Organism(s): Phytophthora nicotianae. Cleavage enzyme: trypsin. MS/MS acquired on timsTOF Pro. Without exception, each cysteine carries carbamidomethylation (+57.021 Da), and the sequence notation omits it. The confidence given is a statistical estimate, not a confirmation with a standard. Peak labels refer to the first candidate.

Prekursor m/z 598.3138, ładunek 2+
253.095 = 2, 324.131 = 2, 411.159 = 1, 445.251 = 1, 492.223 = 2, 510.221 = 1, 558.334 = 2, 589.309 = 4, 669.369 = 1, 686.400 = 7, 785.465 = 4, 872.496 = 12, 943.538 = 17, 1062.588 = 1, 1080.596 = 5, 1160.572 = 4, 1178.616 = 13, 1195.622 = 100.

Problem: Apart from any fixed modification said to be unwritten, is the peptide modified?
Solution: Nope.

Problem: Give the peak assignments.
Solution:
b2 253.095
b3 324.131
b4 411.159
y4 445.251
b5-H2O 492.223
b5 510.221
y5 558.334
p-H2O++ 589.309
y6-NH3 669.369
y6 686.400
y7 785.465
y8 872.496
y9 943.538
y10-H2O 1062.588
y10 1080.596
p 1195.622

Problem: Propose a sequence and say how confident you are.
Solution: DHASVQINVGR (very strong, 99%)

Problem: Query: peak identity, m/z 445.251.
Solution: m/z 445.251 = y4; the last 4 residues (NVGR), charge 1+.